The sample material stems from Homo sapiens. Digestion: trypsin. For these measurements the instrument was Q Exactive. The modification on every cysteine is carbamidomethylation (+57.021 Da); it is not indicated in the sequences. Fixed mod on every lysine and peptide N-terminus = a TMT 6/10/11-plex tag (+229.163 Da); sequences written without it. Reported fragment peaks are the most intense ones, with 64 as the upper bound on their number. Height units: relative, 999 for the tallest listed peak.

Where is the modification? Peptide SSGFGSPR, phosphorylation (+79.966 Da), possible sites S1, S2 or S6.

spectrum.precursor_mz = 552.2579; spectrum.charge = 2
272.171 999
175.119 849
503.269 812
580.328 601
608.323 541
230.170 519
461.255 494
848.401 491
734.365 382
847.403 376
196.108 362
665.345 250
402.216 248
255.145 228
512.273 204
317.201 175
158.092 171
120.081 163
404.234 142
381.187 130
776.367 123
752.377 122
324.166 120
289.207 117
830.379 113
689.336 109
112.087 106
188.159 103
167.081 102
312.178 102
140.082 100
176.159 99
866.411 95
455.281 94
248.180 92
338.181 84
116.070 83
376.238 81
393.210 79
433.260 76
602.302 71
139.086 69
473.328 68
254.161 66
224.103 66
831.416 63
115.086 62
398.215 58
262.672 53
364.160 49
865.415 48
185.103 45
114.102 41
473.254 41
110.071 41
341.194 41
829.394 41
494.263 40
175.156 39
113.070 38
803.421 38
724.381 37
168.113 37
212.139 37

The site is S6, that is, SSGFGS(+79.97)PR. The observation of b3 at 461.255, b4 at 608.323 and b5 at 665.345 is consistent with S6 and inconsistent with S2. There is a fit between b3 at 461.255, b4 at 608.323 and b5 at 665.345 and S6, and none between b3 at 461.255, b4 at 608.323 and b5 at 665.345 and S1.

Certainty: secure, 99%
Peak labels:
112.087 → immonium R-NH3
120.081 → immonium F
158.092 → y1-NH3
175.119 → y1
230.170 → intact tag
254.161 → y2-H2O
255.145 → y2-NH3
272.171 → y2
289.207 → a1
317.201 → b1
341.194 → y3-H3PO4
376.238 → a2
398.215 → y4-H3PO4
404.234 → b2
433.260 → a3
461.255 → b3
503.269 → parent-H3PO4++
580.328 → a4
602.302 → y6-H3PO4
608.323 → b4
665.345 → b5
689.336 → y7-H3PO4
734.365 → b6-H3PO4
831.416 → b7-H3PO4